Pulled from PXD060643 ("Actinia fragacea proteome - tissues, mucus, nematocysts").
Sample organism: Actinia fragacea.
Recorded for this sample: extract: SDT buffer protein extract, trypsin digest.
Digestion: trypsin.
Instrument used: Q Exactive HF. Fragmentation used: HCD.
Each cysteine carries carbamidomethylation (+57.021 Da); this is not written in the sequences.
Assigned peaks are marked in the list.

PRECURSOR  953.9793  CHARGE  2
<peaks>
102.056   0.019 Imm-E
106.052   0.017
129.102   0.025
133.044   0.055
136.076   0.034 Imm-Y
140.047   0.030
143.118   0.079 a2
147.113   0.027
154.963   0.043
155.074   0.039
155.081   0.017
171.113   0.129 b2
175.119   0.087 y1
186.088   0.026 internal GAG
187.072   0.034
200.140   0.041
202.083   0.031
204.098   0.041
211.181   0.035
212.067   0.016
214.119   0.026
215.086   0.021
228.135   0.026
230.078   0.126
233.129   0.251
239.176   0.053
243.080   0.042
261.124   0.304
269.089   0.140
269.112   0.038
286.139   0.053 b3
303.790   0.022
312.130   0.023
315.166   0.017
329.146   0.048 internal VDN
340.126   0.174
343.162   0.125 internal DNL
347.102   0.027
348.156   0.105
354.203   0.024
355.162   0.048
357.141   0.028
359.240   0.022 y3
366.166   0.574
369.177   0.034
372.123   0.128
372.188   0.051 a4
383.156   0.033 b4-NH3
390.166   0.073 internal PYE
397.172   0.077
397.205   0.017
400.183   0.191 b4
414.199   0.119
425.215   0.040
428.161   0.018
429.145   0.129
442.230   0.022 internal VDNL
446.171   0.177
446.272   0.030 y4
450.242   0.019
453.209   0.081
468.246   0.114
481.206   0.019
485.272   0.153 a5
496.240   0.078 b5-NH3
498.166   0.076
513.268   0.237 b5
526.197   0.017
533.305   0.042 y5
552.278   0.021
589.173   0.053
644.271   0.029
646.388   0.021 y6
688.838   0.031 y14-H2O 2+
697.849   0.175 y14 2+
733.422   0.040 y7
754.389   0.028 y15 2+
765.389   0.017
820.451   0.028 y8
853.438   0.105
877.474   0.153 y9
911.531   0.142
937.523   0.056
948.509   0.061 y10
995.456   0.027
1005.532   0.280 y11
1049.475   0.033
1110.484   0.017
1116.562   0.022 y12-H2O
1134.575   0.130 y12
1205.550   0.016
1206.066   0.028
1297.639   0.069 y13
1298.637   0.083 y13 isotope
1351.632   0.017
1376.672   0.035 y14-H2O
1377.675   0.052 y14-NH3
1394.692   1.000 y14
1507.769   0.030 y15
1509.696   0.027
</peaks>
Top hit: AVDNLPYEGAGSSLSSALR, firm
Modifications: none
Monoisotopic mass: 1905.9432 Da
Explained intensity: 47%
Backbone bonds with an ion: 16 of 18
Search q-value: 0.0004
Observed mass: 1905.944 Da
Order not shown by the fragments: A1-V2, A17-L18